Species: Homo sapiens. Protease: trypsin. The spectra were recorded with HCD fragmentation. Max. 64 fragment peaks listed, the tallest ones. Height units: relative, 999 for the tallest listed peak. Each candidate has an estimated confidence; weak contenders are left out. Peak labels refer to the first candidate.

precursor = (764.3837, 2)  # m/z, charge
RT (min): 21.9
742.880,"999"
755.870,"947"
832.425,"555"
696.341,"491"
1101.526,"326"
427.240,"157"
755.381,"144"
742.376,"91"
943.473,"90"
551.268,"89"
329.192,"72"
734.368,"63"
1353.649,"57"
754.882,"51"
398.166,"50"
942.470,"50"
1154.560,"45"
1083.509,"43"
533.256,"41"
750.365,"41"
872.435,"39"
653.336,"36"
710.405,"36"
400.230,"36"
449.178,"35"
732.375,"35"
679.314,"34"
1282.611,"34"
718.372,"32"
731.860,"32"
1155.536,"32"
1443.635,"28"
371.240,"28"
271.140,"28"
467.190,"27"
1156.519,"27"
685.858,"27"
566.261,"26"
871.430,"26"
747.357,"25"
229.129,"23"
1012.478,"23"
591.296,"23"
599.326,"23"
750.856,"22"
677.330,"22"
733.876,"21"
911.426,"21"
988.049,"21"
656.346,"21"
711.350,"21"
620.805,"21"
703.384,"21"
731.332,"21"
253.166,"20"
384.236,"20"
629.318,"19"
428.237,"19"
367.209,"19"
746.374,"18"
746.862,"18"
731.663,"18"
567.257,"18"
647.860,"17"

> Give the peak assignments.
y8 (832.425), y11 (1101.526), y11^2+ (551.268), y12^2+ (629.318), y13^2+ (685.858), b2 (271.140), b3 (427.240), b6 (696.341), b8 (911.426), b9 (1012.478), b10 (1083.509), b11 (1154.560), b12 (1282.611), b13 (1353.649), b13^2+ (677.330), y2-NH3 (229.129), y6-H2O (599.326), y12-NH3^2+ (620.805), b6-NH3 (679.314), b10-H2O^2+ (533.256), precursor-H2O^2+ (755.381), precursor-NH3^2+ (755.870)

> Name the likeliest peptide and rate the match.
(carb)-NLRPGDSQTAAQAR
ID confidence: confident

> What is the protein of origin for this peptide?
Immunity-related GTPase family Q protein (IRGQ, Q8WZA9), residues 115 to 128.

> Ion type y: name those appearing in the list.
y8, y11, y12 and y13.

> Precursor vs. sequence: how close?
theoretical_mz=764.3848; error=-1.4 ppm.